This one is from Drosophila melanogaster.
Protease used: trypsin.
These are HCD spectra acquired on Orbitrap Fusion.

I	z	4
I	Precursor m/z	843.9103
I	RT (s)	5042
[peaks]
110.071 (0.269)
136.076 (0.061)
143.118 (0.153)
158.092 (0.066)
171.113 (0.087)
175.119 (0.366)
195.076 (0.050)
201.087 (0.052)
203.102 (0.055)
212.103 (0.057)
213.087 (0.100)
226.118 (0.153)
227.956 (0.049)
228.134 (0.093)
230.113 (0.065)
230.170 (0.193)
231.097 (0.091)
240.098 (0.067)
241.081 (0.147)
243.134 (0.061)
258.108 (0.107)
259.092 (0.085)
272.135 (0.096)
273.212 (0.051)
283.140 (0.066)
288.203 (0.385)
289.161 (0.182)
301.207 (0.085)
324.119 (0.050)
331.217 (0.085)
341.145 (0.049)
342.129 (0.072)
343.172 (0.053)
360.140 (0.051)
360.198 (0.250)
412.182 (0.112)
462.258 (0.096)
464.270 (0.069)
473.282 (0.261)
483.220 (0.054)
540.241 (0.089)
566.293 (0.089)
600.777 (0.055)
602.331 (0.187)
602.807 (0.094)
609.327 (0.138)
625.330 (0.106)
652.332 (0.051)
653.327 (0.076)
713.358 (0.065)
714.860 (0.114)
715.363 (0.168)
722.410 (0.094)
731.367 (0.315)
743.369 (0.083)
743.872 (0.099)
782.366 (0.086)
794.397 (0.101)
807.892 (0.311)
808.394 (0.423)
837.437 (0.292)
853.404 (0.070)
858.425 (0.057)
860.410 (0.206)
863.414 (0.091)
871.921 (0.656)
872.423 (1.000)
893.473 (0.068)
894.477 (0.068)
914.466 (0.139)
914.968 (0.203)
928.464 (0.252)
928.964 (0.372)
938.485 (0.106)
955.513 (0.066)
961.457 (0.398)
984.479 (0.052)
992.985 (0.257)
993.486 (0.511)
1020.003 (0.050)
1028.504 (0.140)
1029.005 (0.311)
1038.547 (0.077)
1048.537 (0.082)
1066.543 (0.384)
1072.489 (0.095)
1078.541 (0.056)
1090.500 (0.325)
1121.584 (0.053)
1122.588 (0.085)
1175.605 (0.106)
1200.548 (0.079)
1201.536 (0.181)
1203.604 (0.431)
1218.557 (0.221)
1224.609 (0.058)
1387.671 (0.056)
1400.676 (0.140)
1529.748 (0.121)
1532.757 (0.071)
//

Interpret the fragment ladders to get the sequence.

Precursor at m/z 843.9103 and 4+, hence neutral mass 3371.612 Da.

Take water plus a proton (19.018) as the start and read the y series from the C-terminus:
y1 175.119: +156.101 = R
y2 289.161: +114.042 = N
y3 360.198: +71.037 = A
y4 473.282: +113.084 = L/I
y5 602.331: +129.049 = E
y6 731.367: +129.036 = E
y7 860.410: +129.043 = E
y8 961.457: +101.047 = T
y9 1090.500: +129.043 = E
y10 1218.557: +128.057 = Q
End of the y ladder to MH+: 2154.06 = an unresolved gap

From the N-terminus, the b series, with one proton (1.007) as its origin:
b1 331.217: +330.210 = T with the terminal +229.16
b2 462.258: +131.041 = M
b3 609.327: +147.069 = F
b4 722.410: +113.083 = L/I
b5 837.437: +115.027 = D
b6 938.485: +101.048 = T
b7 1066.543: +128.058 = Q
b8 1203.604: +137.061 = H

From b 1203.604, y 1218.557 and the neutral mass: 951.47 = an unresolved gap

Partial sequence: (tmt)-TMFLDTQH<951.47>QETEEELANR. Each L may be isoleucine.

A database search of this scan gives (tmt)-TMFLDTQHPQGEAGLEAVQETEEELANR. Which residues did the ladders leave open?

Gap 951.47 -> PQGEAGLEAV (951.466)
The peptide's calculated mass is 3371.614 Da.

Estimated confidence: very strong
Annotated peaks:
  175.119 y1 +R
  289.161 y2 +N
  360.198 y3 +A
  473.282 y4 +L
  602.331 y5 +E
  731.367 y6 +E
  860.410 y7 +E
  961.457 y8 +T
  1090.500 y9 +E
  1218.557 y10 +Q
  331.217 b1 +(tmt)-T
  462.258 b2 +M
  609.327 b3 +F
  722.410 b4 +L
  837.437 b5 +D
  938.485 b6 +T
  1066.543 b7 +Q
  1203.604 b8 +H
  714.860 b10 2+ +PQ
  743.369 b11 2+ +G
  807.892 b12 2+ +E
  871.921 b14 2+ +AG
  928.464 b15 2+ +L
  992.985 b16 2+ +E
  1028.504 b17 2+ +A
  158.092 y1-NH3
  272.135 y2-NH3
  343.172 y3-NH3
  713.358 y6-H2O
  1072.489 y9-H2O
  1200.548 y10-H2O
  1201.536 y10-NH3
  600.777 y10-H2O 2+
  1048.537 b7-H2O
  863.414 b14-NH3 2+
  984.479 b16-NH3 2+
  1038.547 a7
  1175.605 a8
  143.118 internal GL-CO
  171.113 internal GL
  201.087 internal EA
  203.102 internal ET-CO
  212.103 internal TQ-H2O
  213.087 internal ET-H2O
  226.118 internal PQ
  228.134 internal VQ
  230.113 internal TQ
  231.097 internal ET
  240.098 internal QE-H2O
  241.081 internal EE-H2O
  243.134 internal LE
  258.108 internal QE
  259.092 internal EE
  283.140 internal PQG
  342.129 internal ETE-H2O
  360.140 internal ETE
  412.182 internal PQGE
  483.220 internal PQGEA
  540.241 internal PQGEAG
  110.071 imm H
  230.170 cleaved tag
  715.363 b10 2+ M+1
  743.872 b11 2+ M+1
  808.394 b12 2+ M+1
  872.423 b14 2+ M+1
  928.964 b15 2+ M+1
  993.486 b16 2+ M+1
  1029.005 b17 2+ M+1